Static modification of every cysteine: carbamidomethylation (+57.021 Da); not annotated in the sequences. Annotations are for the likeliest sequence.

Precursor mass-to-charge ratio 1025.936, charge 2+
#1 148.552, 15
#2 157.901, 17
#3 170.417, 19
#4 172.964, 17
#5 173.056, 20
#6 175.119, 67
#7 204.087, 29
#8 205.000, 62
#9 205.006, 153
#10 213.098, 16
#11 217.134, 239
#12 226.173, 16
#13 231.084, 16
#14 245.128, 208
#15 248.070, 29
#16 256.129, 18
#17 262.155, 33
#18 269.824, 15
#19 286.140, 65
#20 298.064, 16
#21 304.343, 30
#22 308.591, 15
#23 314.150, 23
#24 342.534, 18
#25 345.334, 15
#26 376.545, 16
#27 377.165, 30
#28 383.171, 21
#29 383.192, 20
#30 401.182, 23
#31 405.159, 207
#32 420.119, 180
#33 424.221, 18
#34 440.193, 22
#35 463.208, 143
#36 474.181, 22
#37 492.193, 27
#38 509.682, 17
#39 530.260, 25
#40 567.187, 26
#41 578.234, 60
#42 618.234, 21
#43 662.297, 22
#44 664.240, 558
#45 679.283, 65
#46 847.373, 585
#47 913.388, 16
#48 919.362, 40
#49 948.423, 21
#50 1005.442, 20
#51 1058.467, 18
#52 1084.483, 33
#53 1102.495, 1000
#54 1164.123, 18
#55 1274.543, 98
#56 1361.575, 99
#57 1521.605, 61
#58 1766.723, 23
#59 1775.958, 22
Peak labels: 175.119 y1, 463.208 y3, 578.234 y4, 679.283 y5, 847.373 y7, 948.423 y8, 1005.442 y9, 1102.495 y10, 1274.543 y12, 1361.575 y13, 1521.605 y14, 173.056 b2, 286.140 b3, 383.192 b4, 530.260 b5, 1084.483 y10-H2O, 217.134 internal PF-CO, 245.128 internal PF, 248.070 internal CS, 256.129 internal PGT, 405.159 internal PFC, 420.119 internal CSGD, 424.221 internal PGTPA, 492.193 internal PFCS, 664.240 internal PFCSGD
Peptide call: DGLPFCSGDPGTPATDCQR (99%)
Formula: C83H127N25O32S2
Monoisotopic mass: 2049.8520 Da
Intensity explained: 81%
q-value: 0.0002
Measured neutral mass: 2049.857 Da

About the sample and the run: The digesting enzyme was trypsin. The mass spectrometer used for acquisition was Q Exactive.